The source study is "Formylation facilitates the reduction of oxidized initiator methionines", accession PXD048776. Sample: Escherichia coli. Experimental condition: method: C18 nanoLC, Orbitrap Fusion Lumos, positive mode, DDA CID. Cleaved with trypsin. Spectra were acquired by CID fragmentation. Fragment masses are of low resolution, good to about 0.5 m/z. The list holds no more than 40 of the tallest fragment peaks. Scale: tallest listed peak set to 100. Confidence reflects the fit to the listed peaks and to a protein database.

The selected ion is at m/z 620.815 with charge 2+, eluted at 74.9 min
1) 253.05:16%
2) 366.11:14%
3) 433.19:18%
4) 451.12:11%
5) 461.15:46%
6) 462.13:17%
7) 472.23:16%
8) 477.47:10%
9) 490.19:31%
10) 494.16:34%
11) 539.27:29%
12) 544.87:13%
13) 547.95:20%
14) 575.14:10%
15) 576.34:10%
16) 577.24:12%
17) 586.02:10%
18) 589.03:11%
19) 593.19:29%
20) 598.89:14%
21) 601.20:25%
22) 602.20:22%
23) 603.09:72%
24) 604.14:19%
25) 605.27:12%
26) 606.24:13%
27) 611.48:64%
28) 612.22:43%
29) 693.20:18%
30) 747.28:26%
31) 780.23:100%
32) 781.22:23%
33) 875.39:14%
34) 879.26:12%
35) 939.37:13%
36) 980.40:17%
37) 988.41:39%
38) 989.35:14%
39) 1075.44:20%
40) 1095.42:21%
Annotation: 253.05 = y2 +SM(ox); 366.11 = y3 +L; 494.16 = y4 +Q; 693.20 = y6 +AQ; 780.23 = y7 +S; 879.26 = y8 +V; 461.15 = b4; 747.28 = b7 +SAQ; 875.39 = b8 +Q; 988.41 = b9 +L; 1075.44 = b10 +S; 601.20 = b6-18; 433.19 = a4; 611.48 = prec-18(2+); 462.13 = b4+i; 781.22 = y7+i; 989.35 = b9+i
Suggested sequence: FTLVSAQQLSM(ox)
Estimated confidence: 0.99
Modifications: oxidation on M11
Intensity explained: 52%
From protein: Penicillin-binding protein activator LpoB (lpoB, P0AB39)
Location: 135-145
Organism: Escherichia coli
Neutral mass: 1239.615 Da
Termini: one end was not made by the enzyme